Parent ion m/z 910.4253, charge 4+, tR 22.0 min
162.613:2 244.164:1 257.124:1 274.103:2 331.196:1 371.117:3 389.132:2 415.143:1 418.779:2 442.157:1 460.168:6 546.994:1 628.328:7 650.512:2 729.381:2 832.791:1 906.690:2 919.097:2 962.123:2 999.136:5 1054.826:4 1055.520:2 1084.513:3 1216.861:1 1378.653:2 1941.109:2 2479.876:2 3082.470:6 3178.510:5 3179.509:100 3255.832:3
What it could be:
1. SGEDAPAQQQNAEEQKQQQQAQEETKTPAESPK (prob. 90%)
Modifications: none
Molecular formula: C147H236N46O62
Calculated mass: 3637.6728 Da
Bond coverage: 10 of 32
Protein: Synaptic vesicle membrane protein VAT-1 homolog (LOC113044145, A0A6P6JIR9)
Protein positions: 2-34
Peak labels:
3179.509	b29
628.328	y6
460.168	b5
3082.470	y27
371.117	b4-H2O
274.103	b3
729.381	y7
389.132	b4
919.097	y24+++
442.157	b5-H2O
244.164	y2
331.196	y3
257.124	QQ internal

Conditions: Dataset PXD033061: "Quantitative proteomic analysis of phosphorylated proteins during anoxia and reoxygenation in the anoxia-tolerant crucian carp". Derived from Carassius carassius. Conditions of this sample: material: brain; extract: phosphopeptides (TiO2 enrichment). Digest: trypsin. The spectra were recorded on Q Exactive.